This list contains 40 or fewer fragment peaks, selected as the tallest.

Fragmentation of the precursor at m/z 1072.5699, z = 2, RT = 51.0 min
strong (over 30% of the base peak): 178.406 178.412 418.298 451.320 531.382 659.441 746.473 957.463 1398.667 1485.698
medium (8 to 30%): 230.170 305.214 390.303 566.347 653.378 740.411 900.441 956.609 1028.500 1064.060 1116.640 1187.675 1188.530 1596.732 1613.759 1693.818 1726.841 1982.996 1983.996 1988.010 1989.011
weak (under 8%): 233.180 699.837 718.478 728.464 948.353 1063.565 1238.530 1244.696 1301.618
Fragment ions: 451.320 (y1 +K[TMTpro]), 566.347 (y2 +D), 653.378 (y3 +S), 740.411 (y4 +S), 900.441 (y5 +C[Carbamidomethyl]), 957.463 (y6 +G), 1028.500 (y7 +A), 1188.530 (y8 +C[Carbamidomethyl]), 1301.618 (y9 +L), 1398.667 (y10 +P), 699.837 (y10^2), 1485.698 (y11 +S), 1613.759 (y12 +Q), 1726.841 (y13 +L), 418.298 (b1 +[TMTpro]-L), 531.382 (b2 +L), 659.441 (b3 +Q), 746.473 (b4 +S), 956.609 (b6 +PL), 1116.640 (b7 +C[Carbamidomethyl]), 1187.675 (b8 +A), 1244.696 (b9 +G), 1693.818 (b13), 1596.732 (y12-NH3), 728.464 (b4-H2O), 390.303 (a1), 718.478 (a4), 1063.565 (p-H2O^2), 1064.060 (p-NH3^2), 305.214 (tag ion)
Peptide call: [TMTpro]-LLQSPLC[Carbamidomethyl]AGC[Carbamidomethyl]SSDK[TMTpro]
Match confidence: confident, 99%
Calculated monoisotopic mass: 2143.1263 Da; Precursor mass error: -0.5 ppm; Cleavages seen: 13 of 13; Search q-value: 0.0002; Protein: Anaphase-promoting complex subunit 2 (ANAPC2, Q9UJX6); Protein positions: 215-228; Measured neutral mass: 2143.125 Da; Order not fixed by the main ion series: none

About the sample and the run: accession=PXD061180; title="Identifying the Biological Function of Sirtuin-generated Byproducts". This one is from Homo sapiens. Conditions of this sample: strain: HCT116; material: cell lysate; extract: soluble fraction after 48-58 °C heat gradient; multiplexed treatments: water control, O-acetyl-ADP-ribose, ADP-ribose, nicotinamide, NAD, AMP (1 mM each). The sample was digested using trypsin. Acquisition: HCD on Orbitrap Fusion Lumos.